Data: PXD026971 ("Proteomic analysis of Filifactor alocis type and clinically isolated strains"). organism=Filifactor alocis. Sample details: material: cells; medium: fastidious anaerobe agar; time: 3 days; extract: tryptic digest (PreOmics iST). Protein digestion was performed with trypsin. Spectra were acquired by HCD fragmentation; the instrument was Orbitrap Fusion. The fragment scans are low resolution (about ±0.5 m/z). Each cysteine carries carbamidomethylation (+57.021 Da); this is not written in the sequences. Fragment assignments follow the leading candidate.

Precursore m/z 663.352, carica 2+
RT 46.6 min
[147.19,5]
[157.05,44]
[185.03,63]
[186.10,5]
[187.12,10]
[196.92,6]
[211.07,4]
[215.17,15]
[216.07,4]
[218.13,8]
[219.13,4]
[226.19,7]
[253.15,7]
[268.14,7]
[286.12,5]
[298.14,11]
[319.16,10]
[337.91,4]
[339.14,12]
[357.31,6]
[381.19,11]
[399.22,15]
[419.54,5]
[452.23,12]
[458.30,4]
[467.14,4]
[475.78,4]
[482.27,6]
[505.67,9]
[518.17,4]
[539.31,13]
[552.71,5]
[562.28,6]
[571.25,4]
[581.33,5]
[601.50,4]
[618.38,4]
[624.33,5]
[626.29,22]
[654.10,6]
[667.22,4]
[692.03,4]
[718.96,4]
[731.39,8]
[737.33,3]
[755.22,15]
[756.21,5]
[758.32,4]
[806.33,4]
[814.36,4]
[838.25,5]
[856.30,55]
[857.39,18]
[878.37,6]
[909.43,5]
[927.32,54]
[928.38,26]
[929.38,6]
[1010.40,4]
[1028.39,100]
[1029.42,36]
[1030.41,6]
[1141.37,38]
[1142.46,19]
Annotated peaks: 218.13 -> y2 | 319.16 -> y3 | 482.27 -> y4 | 539.31 -> y5 | 626.29 -> y6 | 755.22 -> y7 | 856.30 -> y8 | 927.32 -> y9 | 1028.39 -> y10 | 1141.37 -> y11 | 185.03 -> b2 | 298.14 -> b3 | 399.22 -> b4 | 571.25 -> b6 | 737.33 -> y7-H2O | 838.25 -> y8-H2O | 909.43 -> y9-H2O | 1010.40 -> y10-H2O | 505.67 -> y10-H2O^2 | 381.19 -> b4-H2O | 452.23 -> b5-H2O | 157.05 -> a2 | 756.21 -> y7 13C | 857.39 -> y8 13C | 928.38 -> y9 13C | 1029.42 -> y10 13C | 1142.46 -> y11 13C
Candidates: {"AIITATESGYTAK": "near certain"}
Modifications: none
Elemental formula: C58H96N14O21
Calculated monoisotopic mass: 1324.6874 Da
Share of listed intensity explained: 75%
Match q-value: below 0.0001
Protein: Pyruvate kinase (pyk, D6GS31)
Neutral mass: 1324.689 Da
Order not fixed by the main ion series: A1-I2, A12-K13